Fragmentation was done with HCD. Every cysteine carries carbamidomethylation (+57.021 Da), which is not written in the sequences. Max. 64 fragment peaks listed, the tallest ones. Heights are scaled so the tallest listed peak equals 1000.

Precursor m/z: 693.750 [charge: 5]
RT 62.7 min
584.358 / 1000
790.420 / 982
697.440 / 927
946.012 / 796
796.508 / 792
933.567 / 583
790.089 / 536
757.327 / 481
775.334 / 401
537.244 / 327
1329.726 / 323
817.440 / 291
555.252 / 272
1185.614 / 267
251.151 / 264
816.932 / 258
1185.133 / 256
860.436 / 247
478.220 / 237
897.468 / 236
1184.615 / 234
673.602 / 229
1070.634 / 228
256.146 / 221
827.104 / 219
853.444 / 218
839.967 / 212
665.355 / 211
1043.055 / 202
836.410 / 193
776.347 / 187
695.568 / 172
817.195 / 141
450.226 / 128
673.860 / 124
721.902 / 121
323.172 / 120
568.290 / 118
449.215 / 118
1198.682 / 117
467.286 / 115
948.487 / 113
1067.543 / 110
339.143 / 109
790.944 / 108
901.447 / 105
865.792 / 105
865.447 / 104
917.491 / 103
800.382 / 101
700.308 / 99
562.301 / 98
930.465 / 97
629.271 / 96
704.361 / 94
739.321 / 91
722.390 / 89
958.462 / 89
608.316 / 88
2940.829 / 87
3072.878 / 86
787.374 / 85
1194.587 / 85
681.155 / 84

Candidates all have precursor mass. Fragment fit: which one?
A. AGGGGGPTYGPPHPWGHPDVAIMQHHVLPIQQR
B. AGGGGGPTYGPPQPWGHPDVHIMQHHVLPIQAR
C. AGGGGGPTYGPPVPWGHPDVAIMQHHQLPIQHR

AGGGGGPTYGPPQPWGHPDVHIMQHHVLPIQAR, candidate B. Matched ions (b and y): 3 for A, 19 for B and 4 for C.

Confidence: 0.99
Peaks accounted for: {"251.151": "int HI", "323.172": "int PPQ", "339.143": "b(6)-H2O", "449.215": "int HPDV", "467.286": "y(8)++", "478.220": "int PWGH", "537.244": "b(8)-H2O", "555.252": "b(8)", "562.301": "int PDVHI", "584.358": "y(5)", "665.355": "y(11)++", "697.440": "y(6)", "700.308": "b(9)-H2O", "721.902": "y(12)++", "757.327": "b(10)-H2O", "775.334": "b(10)", "790.089": "y(20)+++", "790.420": "y(13)++", "796.508": "y(7)", "839.967": "y(14)++", "897.468": "y(15)++", "933.567": "y(8)", "946.012": "y(16)++", "1043.055": "y(18)++", "1070.634": "y(9)", "1184.615": "y(20)++", "1198.682": "y(10)", "1329.726": "y(11)"}